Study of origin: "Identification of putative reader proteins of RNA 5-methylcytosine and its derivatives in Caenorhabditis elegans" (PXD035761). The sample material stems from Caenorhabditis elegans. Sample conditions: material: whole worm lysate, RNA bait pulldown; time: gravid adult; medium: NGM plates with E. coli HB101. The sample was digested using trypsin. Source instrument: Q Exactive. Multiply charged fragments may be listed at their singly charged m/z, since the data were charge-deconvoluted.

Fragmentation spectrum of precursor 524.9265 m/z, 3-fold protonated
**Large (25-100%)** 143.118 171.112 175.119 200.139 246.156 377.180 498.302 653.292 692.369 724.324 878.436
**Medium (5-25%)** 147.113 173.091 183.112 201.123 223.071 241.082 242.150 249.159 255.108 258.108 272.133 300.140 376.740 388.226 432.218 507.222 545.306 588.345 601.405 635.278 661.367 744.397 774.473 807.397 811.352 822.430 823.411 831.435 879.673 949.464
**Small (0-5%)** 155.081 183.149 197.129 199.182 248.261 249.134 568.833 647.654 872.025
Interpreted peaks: {"175.119": "y1", "377.180": "y3", "653.292": "y5", "724.324": "y6", "811.352": "y7", "272.133": "b2", "498.302": "b4", "661.367": "b5", "507.222": "y4-NH3", "635.278": "y5-H2O", "255.108": "b2-NH3", "744.397": "b6-H2O", "831.435": "b7-H2O"}
Rank 1: DRIIYTSAEFSDR
Match confidence: 99%
Mods: none; Chemical formula: C68H105N19O24; Share of listed intensity explained: 31%; Bonds covered: 8 of 12; From protein: Uncharacterized protein C45G9.5 (C45G9.5, Q09278); Measured neutral mass: 1571.758 Da; Order not fixed by the main ion series: D1-R2, E9-F10, S11-D12